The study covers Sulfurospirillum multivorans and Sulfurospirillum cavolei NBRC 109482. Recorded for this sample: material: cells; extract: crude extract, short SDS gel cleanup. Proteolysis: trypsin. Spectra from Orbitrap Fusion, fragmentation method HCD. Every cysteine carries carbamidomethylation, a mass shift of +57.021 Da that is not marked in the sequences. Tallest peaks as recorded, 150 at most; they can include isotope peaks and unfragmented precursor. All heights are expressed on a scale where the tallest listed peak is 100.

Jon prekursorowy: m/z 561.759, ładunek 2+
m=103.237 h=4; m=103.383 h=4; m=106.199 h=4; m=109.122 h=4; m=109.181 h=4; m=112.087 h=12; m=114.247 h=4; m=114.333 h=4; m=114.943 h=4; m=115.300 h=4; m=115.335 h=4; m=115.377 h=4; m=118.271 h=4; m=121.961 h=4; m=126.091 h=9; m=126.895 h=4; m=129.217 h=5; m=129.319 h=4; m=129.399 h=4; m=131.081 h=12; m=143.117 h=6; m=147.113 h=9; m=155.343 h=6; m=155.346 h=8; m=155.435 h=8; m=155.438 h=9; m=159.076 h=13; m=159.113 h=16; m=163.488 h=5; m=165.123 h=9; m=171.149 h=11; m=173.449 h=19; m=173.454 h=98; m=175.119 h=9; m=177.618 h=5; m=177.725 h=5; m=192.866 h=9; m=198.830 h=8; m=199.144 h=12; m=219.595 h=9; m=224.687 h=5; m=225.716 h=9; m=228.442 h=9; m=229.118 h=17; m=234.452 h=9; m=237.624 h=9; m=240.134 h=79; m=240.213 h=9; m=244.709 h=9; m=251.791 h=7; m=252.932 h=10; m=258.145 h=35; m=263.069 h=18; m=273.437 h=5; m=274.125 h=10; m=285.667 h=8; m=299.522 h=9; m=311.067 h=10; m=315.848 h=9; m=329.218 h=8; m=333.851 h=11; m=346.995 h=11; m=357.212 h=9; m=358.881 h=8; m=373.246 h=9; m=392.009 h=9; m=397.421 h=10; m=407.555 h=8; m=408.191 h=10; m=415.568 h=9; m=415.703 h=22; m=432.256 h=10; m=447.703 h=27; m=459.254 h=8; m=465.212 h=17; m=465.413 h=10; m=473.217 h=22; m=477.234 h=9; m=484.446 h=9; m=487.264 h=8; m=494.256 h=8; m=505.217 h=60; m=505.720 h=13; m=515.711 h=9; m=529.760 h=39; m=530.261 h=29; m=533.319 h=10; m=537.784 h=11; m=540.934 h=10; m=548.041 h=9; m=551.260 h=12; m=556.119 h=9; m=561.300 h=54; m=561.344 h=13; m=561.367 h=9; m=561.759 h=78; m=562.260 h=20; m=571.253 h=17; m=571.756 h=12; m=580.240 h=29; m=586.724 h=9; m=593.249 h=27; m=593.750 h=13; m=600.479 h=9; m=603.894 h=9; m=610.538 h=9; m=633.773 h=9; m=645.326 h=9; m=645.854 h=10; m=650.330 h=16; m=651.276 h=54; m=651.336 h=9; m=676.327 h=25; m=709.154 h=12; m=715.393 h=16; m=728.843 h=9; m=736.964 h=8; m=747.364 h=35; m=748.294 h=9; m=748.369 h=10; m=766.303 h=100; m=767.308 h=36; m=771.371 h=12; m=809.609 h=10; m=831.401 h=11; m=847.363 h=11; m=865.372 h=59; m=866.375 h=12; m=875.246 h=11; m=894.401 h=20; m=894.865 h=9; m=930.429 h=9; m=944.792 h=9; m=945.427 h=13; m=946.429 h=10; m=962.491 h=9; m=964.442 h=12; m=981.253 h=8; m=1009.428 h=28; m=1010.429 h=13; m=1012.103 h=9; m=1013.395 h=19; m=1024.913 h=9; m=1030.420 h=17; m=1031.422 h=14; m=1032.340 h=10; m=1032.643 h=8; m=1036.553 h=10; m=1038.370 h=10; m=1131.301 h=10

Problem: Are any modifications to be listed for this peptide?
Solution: No modification to report.

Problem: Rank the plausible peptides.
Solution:
- GTVVDADGCTK	confident

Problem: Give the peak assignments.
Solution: y1 = 147.113 | y3 = 408.191 | y4 = 465.212 | y5 = 580.240 | y6 = 651.276 | y7 = 766.303 | y8 = 865.372 | y9 = 964.442 | b2 = 159.076 | b3 = 258.145 | b4 = 357.212 | y7-H2O = 748.294 | y8-H2O = 847.363 | b3-H2O = 240.134 | a2 = 131.081 | a4 = 329.218 | precursor(2+) = 561.759 | precursor(2+) iso1 = 562.260 | y7 iso1 = 767.308 | y8 iso1 = 866.375

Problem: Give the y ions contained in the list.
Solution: y1, y3, y4, y5, y6, y7, y8 and y9.